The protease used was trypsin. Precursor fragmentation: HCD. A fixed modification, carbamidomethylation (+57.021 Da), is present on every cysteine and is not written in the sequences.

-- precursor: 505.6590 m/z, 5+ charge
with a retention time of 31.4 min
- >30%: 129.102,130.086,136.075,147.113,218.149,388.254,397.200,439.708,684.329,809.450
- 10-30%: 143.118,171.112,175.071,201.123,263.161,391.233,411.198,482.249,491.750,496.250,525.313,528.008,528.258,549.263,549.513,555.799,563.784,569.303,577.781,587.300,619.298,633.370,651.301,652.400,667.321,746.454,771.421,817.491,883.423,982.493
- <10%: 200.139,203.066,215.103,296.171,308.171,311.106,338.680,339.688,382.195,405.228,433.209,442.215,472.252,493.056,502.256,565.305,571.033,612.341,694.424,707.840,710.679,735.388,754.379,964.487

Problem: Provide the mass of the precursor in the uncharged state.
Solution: Neutral mass: 2523.259 Da; formula: (m/z − 1.00728) × 5.

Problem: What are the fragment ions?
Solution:
y1-H2O: 129.102
y1-NH3: 130.086
imm(Y): 136.075
internal GL-CO: 143.118
y1: 147.113
internal GL: 171.112
a2: 175.071
y2-H2O: 200.139
y2-NH3: 201.123
b2: 203.066
y2: 218.149
y5(2+): 263.161
internal HGL: 308.171
internal YM(ox): 311.106
y4: 388.254
b7(2+): 411.198
y8-H2O(2+): 433.209
b8(2+): 439.708
y8(2+): 442.215
b4: 472.252
y9(2+): 491.750
b9(2+): 496.250
prec-NH3(5+): 502.256
y5: 525.313
y10(2+): 555.799
b5: 569.303
b10(2+): 577.781
y11(2+): 612.341
b11(2+): 651.301
b17(3+): 667.321
b6: 684.329
b12(2+): 707.840
y7: 754.379
y8: 883.423
y9-H2O: 964.487
y9: 982.493

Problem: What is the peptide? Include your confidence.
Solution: DSLRPDHGLYM(ox)IKVENDHGIAK, probability 99%

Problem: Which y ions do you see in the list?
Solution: y1, y2, y4, y5, y7, y8, y9, y10 and y11.

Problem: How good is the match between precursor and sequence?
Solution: We calculate m/z 505.6581, so the error is +1.8 ppm.

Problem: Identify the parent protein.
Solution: Titin (TTN, Q8WZ42), residues 15697 to 15718.